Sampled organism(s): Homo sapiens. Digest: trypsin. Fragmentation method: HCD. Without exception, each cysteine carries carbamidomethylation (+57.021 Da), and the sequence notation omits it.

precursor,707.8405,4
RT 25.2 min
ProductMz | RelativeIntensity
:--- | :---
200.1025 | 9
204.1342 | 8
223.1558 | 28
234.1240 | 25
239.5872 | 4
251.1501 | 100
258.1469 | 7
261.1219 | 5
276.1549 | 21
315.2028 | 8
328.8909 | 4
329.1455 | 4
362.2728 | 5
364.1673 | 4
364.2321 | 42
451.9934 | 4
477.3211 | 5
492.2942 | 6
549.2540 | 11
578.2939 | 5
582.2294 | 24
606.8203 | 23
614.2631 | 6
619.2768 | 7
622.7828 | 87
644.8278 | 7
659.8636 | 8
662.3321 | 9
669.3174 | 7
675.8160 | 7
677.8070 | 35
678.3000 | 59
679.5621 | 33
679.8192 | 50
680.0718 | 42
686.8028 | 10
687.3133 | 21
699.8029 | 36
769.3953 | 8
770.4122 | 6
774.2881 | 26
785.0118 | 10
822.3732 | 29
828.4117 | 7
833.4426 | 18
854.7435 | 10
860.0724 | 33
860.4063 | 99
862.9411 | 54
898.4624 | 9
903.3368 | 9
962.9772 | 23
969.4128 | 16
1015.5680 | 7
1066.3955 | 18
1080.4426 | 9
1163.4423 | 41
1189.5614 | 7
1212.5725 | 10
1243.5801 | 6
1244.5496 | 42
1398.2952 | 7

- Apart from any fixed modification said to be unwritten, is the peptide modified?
  No, none.

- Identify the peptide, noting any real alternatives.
  LHLIQHQRTHSGEKPYECSYCGK
Certainty: secure

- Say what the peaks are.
  204.13 [y2], 223.16 [a2], 251.15 [b2], 364.17 [y3], 364.23 [b3], 477.32 [b4], 492.29 [int. HLIQ], 582.23 [y9++], 614.26 [y5], 769.40 [b13++], 774.29 [y6], 822.37 [y20+++], 833.44 [b14++], 860.07 [y21+++], 860.41 [y21+++ 13C], 903.34 [y7], 1066.40 [y8], 1163.44 [y9]

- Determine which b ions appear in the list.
  b2, b3, b4, b13 and b14.

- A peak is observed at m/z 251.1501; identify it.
  The signal at m/z 251.1501 corresponds to b2, namely the first 2 residues (LH), charge 1+.